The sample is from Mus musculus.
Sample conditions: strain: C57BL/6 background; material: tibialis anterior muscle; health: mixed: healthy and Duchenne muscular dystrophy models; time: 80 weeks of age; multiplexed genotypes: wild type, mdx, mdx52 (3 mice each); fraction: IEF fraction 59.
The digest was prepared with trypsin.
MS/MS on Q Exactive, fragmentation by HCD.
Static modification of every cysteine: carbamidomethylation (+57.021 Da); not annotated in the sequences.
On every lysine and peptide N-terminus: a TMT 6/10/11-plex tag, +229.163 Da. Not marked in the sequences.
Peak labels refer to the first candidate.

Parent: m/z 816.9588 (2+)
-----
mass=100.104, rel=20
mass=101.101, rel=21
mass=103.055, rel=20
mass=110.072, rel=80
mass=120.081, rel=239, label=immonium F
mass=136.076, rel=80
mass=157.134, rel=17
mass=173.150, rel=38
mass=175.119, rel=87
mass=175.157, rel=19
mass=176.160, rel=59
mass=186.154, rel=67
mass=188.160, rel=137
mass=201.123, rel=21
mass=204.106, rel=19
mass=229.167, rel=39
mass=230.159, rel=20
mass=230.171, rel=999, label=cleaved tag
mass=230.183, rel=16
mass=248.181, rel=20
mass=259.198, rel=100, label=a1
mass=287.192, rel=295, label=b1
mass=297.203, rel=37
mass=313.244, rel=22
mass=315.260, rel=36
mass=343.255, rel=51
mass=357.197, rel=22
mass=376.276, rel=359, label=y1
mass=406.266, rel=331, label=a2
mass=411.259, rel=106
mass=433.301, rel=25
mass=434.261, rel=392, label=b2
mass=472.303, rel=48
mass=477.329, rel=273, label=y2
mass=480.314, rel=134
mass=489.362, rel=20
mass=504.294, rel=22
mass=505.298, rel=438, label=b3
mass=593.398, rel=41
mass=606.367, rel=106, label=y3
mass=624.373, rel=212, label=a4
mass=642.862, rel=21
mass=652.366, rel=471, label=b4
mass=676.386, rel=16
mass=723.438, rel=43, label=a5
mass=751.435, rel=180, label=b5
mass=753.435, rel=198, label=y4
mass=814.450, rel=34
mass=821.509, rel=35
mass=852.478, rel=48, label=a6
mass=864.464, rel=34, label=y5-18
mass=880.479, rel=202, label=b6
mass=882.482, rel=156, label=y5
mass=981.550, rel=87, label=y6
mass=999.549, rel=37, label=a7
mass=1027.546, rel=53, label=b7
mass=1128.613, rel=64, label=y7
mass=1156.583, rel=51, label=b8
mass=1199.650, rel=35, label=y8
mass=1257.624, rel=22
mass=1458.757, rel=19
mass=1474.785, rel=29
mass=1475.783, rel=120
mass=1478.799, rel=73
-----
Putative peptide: GFAFVEFETK, almost certain, 99%
Molecular formula: C73[13C]8H119N13[15N]2O20; Backbone bonds with an ion: 9 of 9; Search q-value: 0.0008; Neutral mass: 1631.903 Da